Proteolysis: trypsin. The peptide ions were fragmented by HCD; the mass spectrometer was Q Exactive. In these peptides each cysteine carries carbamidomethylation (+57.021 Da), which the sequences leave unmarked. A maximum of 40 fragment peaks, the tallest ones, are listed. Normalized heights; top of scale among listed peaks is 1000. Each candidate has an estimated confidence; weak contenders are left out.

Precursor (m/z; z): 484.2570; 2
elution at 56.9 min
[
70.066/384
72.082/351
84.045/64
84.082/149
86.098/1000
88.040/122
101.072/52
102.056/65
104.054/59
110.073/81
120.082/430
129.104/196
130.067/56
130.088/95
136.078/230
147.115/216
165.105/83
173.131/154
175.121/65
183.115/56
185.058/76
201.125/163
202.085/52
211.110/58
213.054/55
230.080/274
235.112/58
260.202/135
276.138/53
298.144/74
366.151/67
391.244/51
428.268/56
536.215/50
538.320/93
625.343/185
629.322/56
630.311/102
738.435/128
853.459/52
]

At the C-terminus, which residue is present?
Lysine, written K.

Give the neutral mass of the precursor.
The value is 966.499 Da, the product of (m/z − 1.00728) and 2.

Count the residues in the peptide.
Residue count: 8.

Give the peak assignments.
147.115 y1 +K, 260.202 y2 +L, 391.244 y3 +M, 538.320 y4 +F, 625.343 y5 +S, 738.435 y6 +I, 230.080 b2 +DN, 129.104 y1-H2O, 130.088 y1-NH3, 213.054 b2-NH3, 88.040 a1, 202.085 a2, 173.131 int IS-CO, 183.115 int IS-H2O, 201.125 int IS, 235.112 int SF, 366.151 int SFM, 84.082 Imm-K-NH3, 86.098 Imm-L/I, 104.054 Imm-M, 120.082 Imm-F

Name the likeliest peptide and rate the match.
DNISFMLK (very high, 99%)

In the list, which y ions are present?
y1, y2, y3, y4, y5 and y6.

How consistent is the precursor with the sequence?
Error +15.5 ppm vs. calculated m/z 484.2495.

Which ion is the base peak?
m/z 86.098 represents Imm-L/I, namely the immonium ion of leucine or isoleucine.